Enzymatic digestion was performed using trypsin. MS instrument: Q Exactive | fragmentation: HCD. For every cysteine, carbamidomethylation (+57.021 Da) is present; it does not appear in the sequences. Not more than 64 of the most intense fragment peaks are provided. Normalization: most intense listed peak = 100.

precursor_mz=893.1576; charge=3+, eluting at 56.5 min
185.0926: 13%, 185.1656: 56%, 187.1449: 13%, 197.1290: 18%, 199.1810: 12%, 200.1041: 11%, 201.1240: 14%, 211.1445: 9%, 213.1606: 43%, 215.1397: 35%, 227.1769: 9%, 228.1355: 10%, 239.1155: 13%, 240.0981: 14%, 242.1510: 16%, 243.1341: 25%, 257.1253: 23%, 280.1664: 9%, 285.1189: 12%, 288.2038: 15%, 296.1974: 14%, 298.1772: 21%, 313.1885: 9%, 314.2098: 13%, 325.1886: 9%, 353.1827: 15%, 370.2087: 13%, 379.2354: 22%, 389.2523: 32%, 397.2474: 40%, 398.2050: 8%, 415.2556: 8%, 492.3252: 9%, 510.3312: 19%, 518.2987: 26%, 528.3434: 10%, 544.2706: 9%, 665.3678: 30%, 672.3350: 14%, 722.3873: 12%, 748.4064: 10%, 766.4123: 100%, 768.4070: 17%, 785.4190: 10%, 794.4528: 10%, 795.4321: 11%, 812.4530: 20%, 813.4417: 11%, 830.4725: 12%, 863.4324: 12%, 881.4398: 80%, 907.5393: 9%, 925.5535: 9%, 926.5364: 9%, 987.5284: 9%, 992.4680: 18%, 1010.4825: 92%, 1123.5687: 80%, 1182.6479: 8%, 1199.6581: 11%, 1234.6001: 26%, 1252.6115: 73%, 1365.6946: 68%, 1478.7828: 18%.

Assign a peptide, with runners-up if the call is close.
VITTITNSIQQIIEIEDTFETLR (99%)

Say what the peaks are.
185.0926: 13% ?, 185.1656: 56% a2, 187.1449: 13% internal-IT-CO, 197.1290: 18% internal-IT-H2O, 199.1810: 12% internal-II-CO, 200.1041: 11% ?, 201.1240: 14% internal-SI, 211.1445: 9% ?, 213.1606: 43% b2, 215.1397: 35% internal-IT, 227.1769: 9% internal-II, 228.1355: 10% ?, 239.1155: 13% ?, 240.0981: 14% ?, 242.1510: 16% internal-IQ, 243.1341: 25% internal-IE, 257.1253: 23% internal-QQ, 280.1664: 9% ?, 285.1189: 12% ?, 288.2038: 15% y2, 296.1974: 14% b3-H2O, 298.1772: 21% ?, 313.1885: 9% ?, 314.2098: 13% b3, 325.1886: 9% ?, 353.1827: 15% ?, 370.2087: 13% internal-IQQ, 379.2354: 22% ?, 389.2523: 32% y3, 397.2474: 40% b4-H2O, 398.2050: 8% ?, 415.2556: 8% b4, 492.3252: 9% ?, 510.3312: 19% b5-H2O, 518.2987: 26% y4, 528.3434: 10% b5, 544.2706: 9% ?, 665.3678: 30% y5, 672.3350: 14% ?, 722.3873: 12% ?, 748.4064: 10% y6-H2O, 766.4123: 100% y6, 768.4070: 17% ?, 785.4190: 10% ?, 794.4528: 10% ?, 795.4321: 11% ?, 812.4530: 20% b8-H2O, 813.4417: 11% b8-NH3, 830.4725: 12% b8, 863.4324: 12% y7-H2O, 881.4398: 80% y7, 907.5393: 9% ?, 925.5535: 9% ?, 926.5364: 9% ?, 987.5284: 9% ?, 992.4680: 18% y8-H2O, 1010.4825: 92% y8, 1123.5687: 80% y9, 1182.6479: 8% b11-NH3, 1199.6581: 11% b11, 1234.6001: 26% y10-H2O, 1252.6115: 73% y10, 1365.6946: 68% y11, 1478.7828: 18% y12.

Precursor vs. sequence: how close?
Expected m/z 893.1480; deviation +10.7 ppm.

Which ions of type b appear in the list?
b2, b3, b4, b5, b8 and b11.